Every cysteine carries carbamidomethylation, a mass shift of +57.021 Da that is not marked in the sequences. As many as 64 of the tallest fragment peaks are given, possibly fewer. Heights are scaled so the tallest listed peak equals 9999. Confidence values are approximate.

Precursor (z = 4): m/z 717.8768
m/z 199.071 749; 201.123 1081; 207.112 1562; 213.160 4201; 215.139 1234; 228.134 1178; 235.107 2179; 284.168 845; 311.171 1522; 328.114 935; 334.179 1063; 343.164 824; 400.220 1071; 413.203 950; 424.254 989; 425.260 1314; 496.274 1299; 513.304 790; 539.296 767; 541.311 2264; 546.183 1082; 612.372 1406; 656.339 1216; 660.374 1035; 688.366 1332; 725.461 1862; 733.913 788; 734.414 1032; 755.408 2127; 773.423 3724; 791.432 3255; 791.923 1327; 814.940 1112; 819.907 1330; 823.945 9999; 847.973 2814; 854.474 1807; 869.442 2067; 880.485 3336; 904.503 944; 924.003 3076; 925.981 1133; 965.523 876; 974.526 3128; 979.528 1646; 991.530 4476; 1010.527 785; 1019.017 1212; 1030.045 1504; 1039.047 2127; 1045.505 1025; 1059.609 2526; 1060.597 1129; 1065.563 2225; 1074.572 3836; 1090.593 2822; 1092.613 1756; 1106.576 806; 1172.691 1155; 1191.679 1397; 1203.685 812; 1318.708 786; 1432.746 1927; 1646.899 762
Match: YAVVLNATWLVNSAAHLFGYRPYDK (0.90)
Mods: none | Formula: C136H198N34O35 | Theoretical neutral mass: 2867.4759 Da | Mass error: +0.8 ppm | Share of listed intensity explained: 12% | From protein: Stearoyl-CoA desaturase (SCD, O00767) | Species: Homo sapiens | Observed mass: 2867.478 Da | Order taken from the database: Y1-A2, V4-N6, A7-T8, N12-L17, F18-K25
Ions assigned:
m/z 199.071 749 (unassigned); 201.123 1081 (unassigned); 207.112 1562 (a2); 213.160 4201 (unassigned); 215.139 1234 (unassigned); 228.134 1178 (unassigned); 235.107 2179 (b2); 284.168 845 (unassigned); 311.171 1522 (unassigned); 328.114 935 (unassigned); 334.179 1063 (b3); 343.164 824 (unassigned); 400.220 1071 (unassigned); 413.203 950 (unassigned); 424.254 989 (unassigned); 425.260 1314 (unassigned); 496.274 1299 (unassigned); 513.304 790 (unassigned); 539.296 767 (unassigned); 541.311 2264 (unassigned); 546.183 1082 (unassigned); 612.372 1406 (unassigned); 656.339 1216 (unassigned); 660.374 1035 (b6); 688.366 1332 (unassigned); 725.461 1862 (unassigned); 733.913 788 (unassigned); 734.414 1032 (unassigned); 755.408 2127 (unassigned); 773.423 3724 (unassigned); 791.432 3255 (unassigned); 791.923 1327 (unassigned); 814.940 1112 (unassigned); 819.907 1330 (y14²⁺); 823.945 9999 (unassigned); 847.973 2814 (unassigned); 854.474 1807 (unassigned); 869.442 2067 (y15²⁺); 880.485 3336 (unassigned); 904.503 944 (unassigned); 924.003 3076 (unassigned); 925.981 1133 (y16²⁺); 965.523 876 (unassigned); 974.526 3128 (unassigned); 979.528 1646 (unassigned); 991.530 4476 (unassigned); 1010.527 785 (y17-NH3²⁺); 1019.017 1212 (y17²⁺); 1030.045 1504 (unassigned); 1039.047 2127 (unassigned); 1045.505 1025 (y8); 1059.609 2526 (unassigned); 1060.597 1129 (unassigned); 1065.563 2225 (unassigned); 1074.572 3836 (unassigned); 1090.593 2822 (unassigned); 1092.613 1756 (unassigned); 1106.576 806 (unassigned); 1172.691 1155 (unassigned); 1191.679 1397 (unassigned); 1203.685 812 (unassigned); 1318.708 786 (unassigned); 1432.746 1927 (unassigned); 1646.899 762 (unassigned)

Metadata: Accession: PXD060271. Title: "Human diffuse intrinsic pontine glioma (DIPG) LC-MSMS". Sample: Homo sapiens. Experimental condition: material: cells; extract: anti-Flag immunoprecipitation. The proteins were cleaved with trypsin. Instrument: Q Exactive HF, HCD.